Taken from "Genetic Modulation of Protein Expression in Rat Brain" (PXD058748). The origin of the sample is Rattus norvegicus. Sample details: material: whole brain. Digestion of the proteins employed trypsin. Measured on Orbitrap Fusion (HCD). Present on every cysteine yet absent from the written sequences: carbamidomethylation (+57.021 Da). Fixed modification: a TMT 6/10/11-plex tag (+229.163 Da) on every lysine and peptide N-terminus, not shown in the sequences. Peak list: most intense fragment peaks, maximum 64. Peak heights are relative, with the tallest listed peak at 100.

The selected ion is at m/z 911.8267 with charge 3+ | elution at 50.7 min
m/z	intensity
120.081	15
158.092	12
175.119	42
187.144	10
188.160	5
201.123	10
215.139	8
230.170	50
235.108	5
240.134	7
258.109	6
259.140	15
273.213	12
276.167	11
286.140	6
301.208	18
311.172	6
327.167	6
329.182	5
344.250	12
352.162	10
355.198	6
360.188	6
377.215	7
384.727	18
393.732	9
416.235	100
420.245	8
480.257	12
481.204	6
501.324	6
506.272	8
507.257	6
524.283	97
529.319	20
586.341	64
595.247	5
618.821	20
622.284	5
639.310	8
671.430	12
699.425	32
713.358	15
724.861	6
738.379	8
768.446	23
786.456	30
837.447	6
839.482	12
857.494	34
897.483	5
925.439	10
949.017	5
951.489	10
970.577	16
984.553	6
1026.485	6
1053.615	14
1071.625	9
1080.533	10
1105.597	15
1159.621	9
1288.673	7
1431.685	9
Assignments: 120.08 Imm-F, 158.09 y1-NH3, 175.12 y1, 187.14 internal LT-CO, 201.12 internal IS, 215.14 internal LT, 230.17 cleaved tag, 259.14 y2-NH3, 273.21 a1, 276.17 y2, 286.14 internal DIG, 301.21 b1, 329.18 internal GISA, 360.19 y3-NH3, 377.22 y3, 416.24 b2, 501.32 a3, 506.27 y4-H2O, 507.26 y4-NH3, 524.28 y4, 529.32 b3, 586.34 b4, 618.82 y10^2, 622.28 y5-NH3, 639.31 y5, 671.43 a5, 699.43 b5, 724.86 y12^2, 738.38 y6, 768.45 b6-H2O, 786.46 b6, 837.45 y7, 839.48 b7-H2O, 857.49 b7, 949.02 b16^2, 951.49 y8, 970.58 b8, 1053.62 b9-H2O, 1071.63 b9, 1080.53 y9, 1105.60 b19^2, 1159.62 y21^2, 1431.69 y12-NH3
Possible identities:
1. ADIGISALTITPDRENVVDFTTR, very high, 99%
Elemental formula: C116[13C]4H198N31[15N]O40
Monoisotopic mass: 2732.4548 Da
Mass error: +1.3 ppm
Cleavages seen: 20 of 22
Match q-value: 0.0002
Protein: Glutamate receptor ionotropic, delta-2 (Grid2, Q63226)
Protein positions: 517-539
Observed mass: 2732.458 Da
Residues the ladder does not order: I10-T11, P12-D13